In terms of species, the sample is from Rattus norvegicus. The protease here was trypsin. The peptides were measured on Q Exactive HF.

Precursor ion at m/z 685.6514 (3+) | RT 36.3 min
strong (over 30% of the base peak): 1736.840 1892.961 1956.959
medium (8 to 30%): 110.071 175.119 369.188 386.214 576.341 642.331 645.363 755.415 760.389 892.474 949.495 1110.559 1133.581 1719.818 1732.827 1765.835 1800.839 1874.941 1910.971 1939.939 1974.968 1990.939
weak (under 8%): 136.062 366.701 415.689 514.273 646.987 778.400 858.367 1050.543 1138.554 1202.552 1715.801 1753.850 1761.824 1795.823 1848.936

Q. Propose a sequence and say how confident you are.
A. (+304.21)-RDS(+79.97)DM(+15.99)TGHIQQPGGR (confidence 99%)

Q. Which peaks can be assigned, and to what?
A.
110.071,Imm-H
175.119,y1
369.188,y4-NH3
386.214,y4
514.273,y5
576.341,b2
642.331,y6
645.363,b3-H3PO4
755.415,y7
760.389,b4-H3PO4
858.367,b4
892.474,y8
949.495,y9
1050.543,y10
1133.581,y11-CH4SO
1202.552,b8-H3PO4